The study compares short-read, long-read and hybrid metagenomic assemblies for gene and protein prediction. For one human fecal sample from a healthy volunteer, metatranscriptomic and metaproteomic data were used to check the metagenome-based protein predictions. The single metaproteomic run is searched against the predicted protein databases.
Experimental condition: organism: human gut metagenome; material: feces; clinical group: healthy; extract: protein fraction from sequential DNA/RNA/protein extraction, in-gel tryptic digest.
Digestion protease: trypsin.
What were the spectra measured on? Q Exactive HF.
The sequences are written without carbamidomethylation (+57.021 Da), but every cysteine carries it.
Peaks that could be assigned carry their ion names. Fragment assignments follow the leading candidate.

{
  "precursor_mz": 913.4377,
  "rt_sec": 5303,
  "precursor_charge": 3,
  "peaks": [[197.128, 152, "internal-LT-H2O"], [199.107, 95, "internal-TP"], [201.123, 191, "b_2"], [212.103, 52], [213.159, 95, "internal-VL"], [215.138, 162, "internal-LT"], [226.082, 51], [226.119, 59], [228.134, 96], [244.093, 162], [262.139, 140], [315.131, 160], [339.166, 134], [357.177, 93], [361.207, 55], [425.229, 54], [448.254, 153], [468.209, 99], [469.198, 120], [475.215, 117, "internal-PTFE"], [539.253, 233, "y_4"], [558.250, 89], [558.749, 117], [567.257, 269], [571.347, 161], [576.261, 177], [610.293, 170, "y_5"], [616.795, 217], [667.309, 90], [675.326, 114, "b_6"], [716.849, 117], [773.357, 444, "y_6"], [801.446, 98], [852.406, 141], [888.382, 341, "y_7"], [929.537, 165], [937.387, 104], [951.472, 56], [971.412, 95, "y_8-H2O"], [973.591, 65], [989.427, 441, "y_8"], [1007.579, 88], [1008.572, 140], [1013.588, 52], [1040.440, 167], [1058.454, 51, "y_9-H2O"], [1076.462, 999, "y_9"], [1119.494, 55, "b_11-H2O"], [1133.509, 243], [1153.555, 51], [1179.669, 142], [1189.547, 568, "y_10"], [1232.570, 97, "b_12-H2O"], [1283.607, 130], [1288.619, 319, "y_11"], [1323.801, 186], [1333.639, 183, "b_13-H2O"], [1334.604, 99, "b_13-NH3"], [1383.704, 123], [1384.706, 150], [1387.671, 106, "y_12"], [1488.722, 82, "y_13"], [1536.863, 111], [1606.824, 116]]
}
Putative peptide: VTPTFESSSNSLTVVLSTDYANSYR
Confidence: probable, 90%
Modifications: none
Monoisotopic mass: 2737.3083 Da
Mass error: -6.2 ppm
Intensity explained: 51%
Neutral mass: 2737.291 Da
Order taken from the database: V1-T2, P3-E6, S7-L12, N22-R25